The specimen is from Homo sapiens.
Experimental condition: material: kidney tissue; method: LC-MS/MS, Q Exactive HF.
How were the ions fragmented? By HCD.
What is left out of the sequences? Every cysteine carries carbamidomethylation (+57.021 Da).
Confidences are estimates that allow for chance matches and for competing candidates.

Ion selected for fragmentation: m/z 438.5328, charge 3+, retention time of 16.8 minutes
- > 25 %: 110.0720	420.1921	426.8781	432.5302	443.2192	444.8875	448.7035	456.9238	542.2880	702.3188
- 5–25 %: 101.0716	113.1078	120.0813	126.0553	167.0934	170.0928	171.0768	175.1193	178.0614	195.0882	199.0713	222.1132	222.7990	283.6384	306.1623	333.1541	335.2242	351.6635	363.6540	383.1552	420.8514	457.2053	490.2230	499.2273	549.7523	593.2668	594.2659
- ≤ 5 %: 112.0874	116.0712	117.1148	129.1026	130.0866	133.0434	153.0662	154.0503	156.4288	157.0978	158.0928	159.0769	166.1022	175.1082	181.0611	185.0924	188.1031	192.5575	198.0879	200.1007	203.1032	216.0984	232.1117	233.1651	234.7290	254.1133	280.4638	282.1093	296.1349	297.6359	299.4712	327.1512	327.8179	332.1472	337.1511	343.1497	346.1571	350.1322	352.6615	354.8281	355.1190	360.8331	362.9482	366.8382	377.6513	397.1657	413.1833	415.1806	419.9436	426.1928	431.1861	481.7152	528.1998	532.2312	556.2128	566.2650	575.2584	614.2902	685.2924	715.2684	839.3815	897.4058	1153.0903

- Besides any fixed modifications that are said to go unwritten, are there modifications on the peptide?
  No reportable modification.

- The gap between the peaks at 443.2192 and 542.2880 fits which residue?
  Here the gap is 99.0688, a match for valine (V) with its residue mass of 99.0684.

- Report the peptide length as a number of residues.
  Its length is 11 residues.

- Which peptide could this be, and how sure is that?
  1. QSTTGHCVHMR (confident)

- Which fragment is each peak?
  101.0716: a1; 110.0720: H immonium; 112.0874: R-17 immonium; 133.0434: C(cam) immonium; 158.0928: y1-17; 159.0769: int(TG); 167.0934: int(GH-28); 175.1082: int(TT-28); 175.1193: y1; 185.0924: int(TT-18); 188.1031: a2; 195.0882: int(GH); 198.0879: b2-18; 199.0713: b2-17; 203.1032: int(TT); 216.0984: b2; 222.1132: y3^2+; 296.1349: int(TGH); 297.6359: b6-18^2+; 306.1623: y2; 333.1541: y8^3+; 343.1497: y5-17^2+; 351.6635: y5^2+; 355.1190: int(GHC); 366.8382: y9^3+; 377.6513: b7-18^2+; 397.1657: int(HCV); 420.1921: y6^2+; 426.1928: y3-17; 432.5302: parent-18^3+; 443.2192: y3; 448.7035: y7^2+; 457.2053: b5-18; 490.2230: y8-18^2+; 499.2273: y8^2+; 542.2880: y4; 549.7523: y9^2+; 593.2668: y10^2+; 594.2659: b6-18; 685.2924: y5-17; 702.3188: y5; 839.3815: y6